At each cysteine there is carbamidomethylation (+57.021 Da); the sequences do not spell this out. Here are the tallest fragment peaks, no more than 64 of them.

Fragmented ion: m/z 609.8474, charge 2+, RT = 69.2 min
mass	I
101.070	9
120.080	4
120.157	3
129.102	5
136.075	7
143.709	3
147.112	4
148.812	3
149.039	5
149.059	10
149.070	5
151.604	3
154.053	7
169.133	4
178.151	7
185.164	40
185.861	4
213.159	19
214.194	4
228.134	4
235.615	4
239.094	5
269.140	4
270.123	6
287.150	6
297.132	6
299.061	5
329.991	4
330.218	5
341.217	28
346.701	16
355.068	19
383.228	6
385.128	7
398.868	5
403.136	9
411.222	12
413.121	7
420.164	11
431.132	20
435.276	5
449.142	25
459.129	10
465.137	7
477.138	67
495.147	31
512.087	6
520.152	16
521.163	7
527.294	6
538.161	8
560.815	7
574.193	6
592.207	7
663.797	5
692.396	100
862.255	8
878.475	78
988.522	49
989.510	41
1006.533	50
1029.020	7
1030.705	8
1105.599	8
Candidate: IVQWPAITYK [confident]
PTMs: none | Elemental formula: C60H91N13O14 | Theoretical neutral mass: 1217.6808 Da | Precursor error: -0.5 ppm | Intensity explained: 54% | Organism: Homo sapiens | Observed mass: 1217.680 Da
Labelled peaks: immonium Q 101.070, y1-H2O 129.102, immonium Y 136.075, y1 147.112, a2 185.164, b2 213.159, int VQ 228.134, b3 341.217, y6²⁺ 346.701, int PAIT 383.228, y3 411.222, b4 527.294, y6 692.396, y7 878.475, y8-H2O 988.522, y8-NH3 989.510, y8 1006.533, y9 1105.599

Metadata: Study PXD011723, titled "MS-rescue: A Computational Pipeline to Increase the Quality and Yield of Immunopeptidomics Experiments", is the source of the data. Sample from Homo sapiens. Detergent lysis, W6/32 anti-HLA class I immunoprecipitation, acid elution, reversed-phase prefractionation pooled into two fractions (odd/even), nano-UPLC-MS/MS on Orbitrap Fusion Lumos, unspecific cleavage, label-free. There was no protease digestion in this experiment. Analysis was carried out on Orbitrap Fusion Lumos.